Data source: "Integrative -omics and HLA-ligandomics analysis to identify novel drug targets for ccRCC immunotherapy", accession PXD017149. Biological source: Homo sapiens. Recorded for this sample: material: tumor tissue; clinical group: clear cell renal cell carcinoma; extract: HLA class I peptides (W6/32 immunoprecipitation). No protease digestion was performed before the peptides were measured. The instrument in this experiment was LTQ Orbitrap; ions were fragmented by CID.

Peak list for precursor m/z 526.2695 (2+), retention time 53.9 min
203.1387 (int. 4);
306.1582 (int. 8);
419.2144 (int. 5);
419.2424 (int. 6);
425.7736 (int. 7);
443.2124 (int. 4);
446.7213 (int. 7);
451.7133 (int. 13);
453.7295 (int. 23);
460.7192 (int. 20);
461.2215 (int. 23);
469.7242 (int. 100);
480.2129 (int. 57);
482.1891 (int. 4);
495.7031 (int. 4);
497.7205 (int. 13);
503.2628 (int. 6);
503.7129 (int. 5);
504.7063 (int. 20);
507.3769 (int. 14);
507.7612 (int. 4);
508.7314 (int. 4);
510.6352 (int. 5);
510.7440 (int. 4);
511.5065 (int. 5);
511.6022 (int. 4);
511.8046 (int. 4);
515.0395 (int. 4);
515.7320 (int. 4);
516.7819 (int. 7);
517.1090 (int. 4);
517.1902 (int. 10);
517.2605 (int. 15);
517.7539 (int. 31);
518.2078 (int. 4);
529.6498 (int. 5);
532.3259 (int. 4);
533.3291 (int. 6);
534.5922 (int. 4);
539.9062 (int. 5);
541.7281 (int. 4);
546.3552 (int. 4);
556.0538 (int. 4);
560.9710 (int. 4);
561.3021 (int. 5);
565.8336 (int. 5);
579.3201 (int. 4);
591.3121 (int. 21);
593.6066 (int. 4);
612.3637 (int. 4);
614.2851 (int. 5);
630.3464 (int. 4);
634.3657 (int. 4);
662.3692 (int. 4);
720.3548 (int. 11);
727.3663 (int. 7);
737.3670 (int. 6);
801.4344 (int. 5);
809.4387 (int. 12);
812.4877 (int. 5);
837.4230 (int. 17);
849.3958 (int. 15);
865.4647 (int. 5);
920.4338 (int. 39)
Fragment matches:
b8 920.4338
parent-NH3++ 517.7539
y4 461.2215
b5 591.3121
b8++ 460.7192
b7 849.3958
parent-H2O++ 517.2605
b8-H2O++ 451.7133
b6 720.3548
y6 737.3670
y7 865.4647
y2 203.1387
y4-H2O 443.2124
Rank 1: GEKYIEEAL [confident, 98%]
Elemental formula: C47H74N10O17
Theoretical neutral mass: 1050.5233 Da
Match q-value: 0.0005
Precursor neutral mass: 1050.524 Da